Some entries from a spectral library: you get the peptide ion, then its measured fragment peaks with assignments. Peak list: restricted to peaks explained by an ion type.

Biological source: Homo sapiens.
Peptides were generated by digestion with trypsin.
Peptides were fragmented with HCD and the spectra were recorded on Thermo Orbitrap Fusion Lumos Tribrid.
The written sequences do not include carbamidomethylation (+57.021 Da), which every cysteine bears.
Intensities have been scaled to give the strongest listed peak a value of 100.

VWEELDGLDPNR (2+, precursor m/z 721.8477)
-----
m_z = 158.0912; abundance = 6; ann = y1-NH3
m_z = 159.0916; abundance = 11; ann = W immonium
m_z = 175.1191; abundance = 17; ann = y1
m_z = 258.1604; abundance = 20; ann = a2
m_z = 286.1546; abundance = 25; ann = b2
m_z = 369.1862; abundance = 13; ann = y3-NH3
m_z = 386.2149; abundance = 100; ann = y3
m_z = 671.3484; abundance = 28; ann = y6
m_z = 786.3756; abundance = 17; ann = y7
m_z = 899.4567; abundance = 9; ann = y8
m_z = 1028.5024; abundance = 12; ann = y9
-----
Certainty: 0.99

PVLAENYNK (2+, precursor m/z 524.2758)
-----
m_z = 84.0807; abundance = 8; ann = K-NH3 immonium
m_z = 86.0963; abundance = 5; ann = L/I immonium
m_z = 87.0551; abundance = 3; ann = N immonium
m_z = 129.1020; abundance = 18; ann = y1-H2O
m_z = 130.0860; abundance = 4; ann = y1-NH3
m_z = 136.0754; abundance = 11; ann = Y immonium
m_z = 147.1124; abundance = 5; ann = y1
m_z = 157.1331; abundance = 3; ann = internal LA-CO
m_z = 169.1332; abundance = 100; ann = a2
m_z = 173.0921; abundance = 1; ann = internal AE-CO
m_z = 185.1280; abundance = 5; ann = internal LA
m_z = 185.1645; abundance = 3; ann = internal VL-CO
m_z = 197.1280; abundance = 38; ann = b2
m_z = 201.0865; abundance = 3; ann = internal AE
m_z = 213.1592; abundance = 2; ann = internal VL
m_z = 226.0818; abundance = 2; ann = internal EN-H2O
m_z = 243.1447; abundance = 2; ann = y2-H2O
m_z = 244.0924; abundance = 4; ann = internal EN
m_z = 244.1286; abundance = 5; ann = y2-NH3
m_z = 250.1182; abundance = 5; ann = internal NY-CO
m_z = 261.1553; abundance = 15; ann = y2
m_z = 278.1131; abundance = 6; ann = internal NY
m_z = 310.2122; abundance = 7; ann = b3
m_z = 314.1706; abundance = 3; ann = internal LAE
m_z = 315.1294; abundance = 8; ann = internal AEN
m_z = 381.2496; abundance = 3; ann = b4
m_z = 392.1562; abundance = 1; ann = internal NYN
m_z = 407.1948; abundance = 1; ann = y3-NH3
m_z = 424.2187; abundance = 9; ann = y3
m_z = 428.2133; abundance = 4; ann = internal LAEN
m_z = 478.1933; abundance = 3; ann = internal AENY
m_z = 510.2886; abundance = 2; ann = b5
m_z = 521.2340; abundance = 3; ann = y4-NH3
m_z = 538.2612; abundance = 9; ann = y4
m_z = 624.3338; abundance = 1; ann = b6
m_z = 649.2921; abundance = 2; ann = y5-H2O
m_z = 650.2797; abundance = 1; ann = y5-NH3
m_z = 667.3033; abundance = 6; ann = y5
m_z = 721.3135; abundance = 1; ann = y6-NH3
m_z = 738.3398; abundance = 11; ann = y6
m_z = 834.3989; abundance = 2; ann = y7-NH3
m_z = 851.4225; abundance = 14; ann = y7
m_z = 950.4906; abundance = 4; ann = y8
-----
Certainty: 0.99

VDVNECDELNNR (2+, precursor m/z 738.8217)
-----
m_z = 102.0545; abundance = 3; ann = E immonium
m_z = 112.0873; abundance = 2; ann = R-NH3 immonium
m_z = 133.0429; abundance = 6; ann = C(cam) immonium
m_z = 175.1189; abundance = 27; ann = y1
m_z = 186.1229; abundance = 7; ann = internal VN-CO
m_z = 187.1075; abundance = 52; ann = a2
m_z = 197.0910; abundance = 8; ann = b2-H2O
m_z = 214.1183; abundance = 14; ann = internal VN
m_z = 215.1024; abundance = 76; ann = b2
m_z = 216.0987; abundance = 8; ann = internal NE-CO
m_z = 226.0821; abundance = 11; ann = internal NE-H2O
m_z = 244.0924; abundance = 26; ann = internal NE
m_z = 245.0766; abundance = 9; ann = internal DE
m_z = 272.1370; abundance = 7; ann = y2-NH3
m_z = 276.0640; abundance = 7; ann = internal CD
m_z = 289.1625; abundance = 19; ann = y2
m_z = 314.1700; abundance = 13; ann = b3
m_z = 329.1465; abundance = 11; ann = internal DVN
m_z = 343.1623; abundance = 14; ann = internal VNE
m_z = 386.1797; abundance = 14; ann = y3-NH3
m_z = 387.0956; abundance = 7; ann = internal ECD-H2O
m_z = 403.2055; abundance = 47; ann = y3
m_z = 405.1080; abundance = 16; ann = internal ECD
m_z = 428.2131; abundance = 6; ann = b4
m_z = 458.1870; abundance = 8; ann = internal DVNE
m_z = 499.2630; abundance = 8; ann = y4-NH3
m_z = 516.2894; abundance = 54; ann = y4
m_z = 557.2613; abundance = 6; ann = b5
m_z = 627.3234; abundance = 12; ann = y5-H2O
m_z = 628.3078; abundance = 11; ann = y5-NH3
m_z = 645.3317; abundance = 98; ann = y5
m_z = 760.3602; abundance = 64; ann = y6
m_z = 903.3662; abundance = 10; ann = y7-NH3
m_z = 920.3901; abundance = 100; ann = y7
m_z = 1031.4220; abundance = 17; ann = y8-H2O
m_z = 1049.4312; abundance = 49; ann = y8
m_z = 1146.4537; abundance = 19; ann = y9-NH3
m_z = 1163.4764; abundance = 43; ann = y9
m_z = 1262.5526; abundance = 6; ann = y10
-----
Certainty: 0.99

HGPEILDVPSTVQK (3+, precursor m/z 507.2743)
-----
m_z = 101.0703; abundance = 3; ann = Q immonium
m_z = 102.0546; abundance = 3; ann = E immonium
m_z = 110.0706; abundance = 17; ann = H immonium
m_z = 127.0861; abundance = 4; ann = internal GP-CO
m_z = 129.1012; abundance = 12; ann = y1-H2O
m_z = 130.0856; abundance = 5; ann = y1-NH3
m_z = 147.1120; abundance = 11; ann = y1
m_z = 155.0808; abundance = 5; ann = internal GP
m_z = 157.0959; abundance = 4; ann = internal PS-CO
m_z = 167.0797; abundance = 3; ann = internal PS-H2O
m_z = 173.1277; abundance = 5; ann = internal TV-CO
m_z = 183.1117; abundance = 3; ann = internal TV-H2O
m_z = 185.0913; abundance = 5; ann = internal PS
m_z = 195.0865; abundance = 12; ann = b2
m_z = 200.1374; abundance = 4; ann = internal VQ-CO
m_z = 201.1224; abundance = 6; ann = internal TV
m_z = 227.1014; abundance = 8; ann = internal PE
m_z = 228.1328; abundance = 7; ann = internal VQ
m_z = 229.1170; abundance = 16; ann = internal LD
m_z = 257.1601; abundance = 10; ann = y2-H2O
m_z = 258.1435; abundance = 19; ann = y2-NH3
m_z = 268.1280; abundance = 20; ann = internal PST-H2O
m_z = 275.1698; abundance = 19; ann = y2
m_z = 284.1230; abundance = 12; ann = internal GPE
m_z = 286.1389; abundance = 15; ann = internal PST
m_z = 330.1887; abundance = 39; ann = y6²⁺
m_z = 340.1847; abundance = 7; ann = internal PEI
m_z = 357.2140; abundance = 9; ann = y3-NH3
m_z = 374.2381; abundance = 10; ann = y3
m_z = 385.2072; abundance = 14; ann = internal VPST
m_z = 393.1876; abundance = 5; ann = a4
m_z = 397.2072; abundance = 5; ann = internal GPEI
m_z = 403.1697; abundance = 5; ann = b4-H2O
m_z = 421.1819; abundance = 39; ann = b4
m_z = 475.2869; abundance = 12; ann = y4
m_z = 513.2665; abundance = 10; ann = internal PSTVQ
m_z = 516.2570; abundance = 5; ann = b5-H2O
m_z = 534.2662; abundance = 87; ann = b5
m_z = 545.2889; abundance = 3; ann = y5-NH3
m_z = 562.3177; abundance = 29; ann = y5
m_z = 568.2957; abundance = 9; ann = internal PEILD
m_z = 641.3632; abundance = 6; ann = y6-H2O
m_z = 647.3492; abundance = 14; ann = b6
m_z = 659.3708; abundance = 100; ann = y6
m_z = 744.3614; abundance = 5; ann = b7-H2O
m_z = 758.4430; abundance = 7; ann = y7
m_z = 762.3770; abundance = 94; ann = b7
m_z = 861.4426; abundance = 5; ann = b8
m_z = 873.4637; abundance = 8; ann = y8
-----
Certainty: 0.99